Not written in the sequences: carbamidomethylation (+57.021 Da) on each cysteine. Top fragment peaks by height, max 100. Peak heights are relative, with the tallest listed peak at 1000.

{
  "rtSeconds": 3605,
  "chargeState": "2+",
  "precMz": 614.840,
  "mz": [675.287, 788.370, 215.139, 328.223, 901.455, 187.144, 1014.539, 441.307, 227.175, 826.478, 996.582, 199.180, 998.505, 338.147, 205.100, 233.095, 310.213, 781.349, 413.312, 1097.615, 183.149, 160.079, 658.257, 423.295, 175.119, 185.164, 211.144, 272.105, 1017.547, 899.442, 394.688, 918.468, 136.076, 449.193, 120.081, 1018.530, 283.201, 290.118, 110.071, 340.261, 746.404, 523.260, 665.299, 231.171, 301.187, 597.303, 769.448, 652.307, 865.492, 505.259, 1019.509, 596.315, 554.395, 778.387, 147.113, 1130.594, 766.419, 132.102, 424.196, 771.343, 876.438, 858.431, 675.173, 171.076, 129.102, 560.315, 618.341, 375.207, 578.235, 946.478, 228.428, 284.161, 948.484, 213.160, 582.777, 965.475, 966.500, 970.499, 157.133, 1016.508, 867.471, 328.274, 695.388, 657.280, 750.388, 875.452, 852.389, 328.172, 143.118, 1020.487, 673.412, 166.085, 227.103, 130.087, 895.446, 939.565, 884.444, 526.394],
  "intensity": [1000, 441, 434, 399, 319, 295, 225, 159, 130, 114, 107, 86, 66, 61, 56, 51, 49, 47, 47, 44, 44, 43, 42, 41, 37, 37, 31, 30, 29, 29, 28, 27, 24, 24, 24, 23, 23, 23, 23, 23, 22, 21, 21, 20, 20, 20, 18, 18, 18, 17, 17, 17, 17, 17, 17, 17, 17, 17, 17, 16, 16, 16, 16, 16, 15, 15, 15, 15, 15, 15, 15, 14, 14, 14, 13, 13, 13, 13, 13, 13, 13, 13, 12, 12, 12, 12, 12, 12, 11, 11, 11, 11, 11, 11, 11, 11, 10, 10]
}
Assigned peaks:
175.12: y1
449.19: y3
578.24: y4
675.29: y5
338.15: y5^2
788.37: y6
394.69: y6^2
901.46: y7
1014.54: y8
215.14: b2
328.22: b3
441.31: b4
554.40: b5
657.28: y5-H2O
658.26: y5-NH3
771.34: y6-NH3
310.21: b3-H2O
423.30: b4-H2O
187.14: a2
413.31: a4
526.39: a5
183.15: int. IP-CO
199.18: int. LL-CO
211.14: int. IP
227.10: int. PE
227.18: int. LL
340.26: int. LLI
Call: TLLIIPECNR
Confidence: firm, 99%
Monoisotopic mass: 1227.6645 Da; Explained intensity: 71%; Backbone bonds with an ion: 7 of 9; Protein match: Titin (Ttn, A0A8I5ZUN3); Residues: 21155-21164; Organism: Rattus norvegicus; Measured neutral mass: 1227.665 Da; Residues whose order the peaks leave open: T1-L2, C8-N9

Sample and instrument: organism=Rattus norvegicus. The study profiles the proteins in two decellularized rat-derived scaffolds to judge their capacity to induce vascular regeneration as vascular grafts. It compares a decellularized polycaprolactone fiber skeleton reinforced biotube with decellularized thoracic artery using label-free proteomics. The sample: material: decellularized polycaprolactone fiber reinforced biotube. The digestion used trypsin. Tandem mass spectra were obtained on Orbitrap Fusion by means of HCD fragmentation.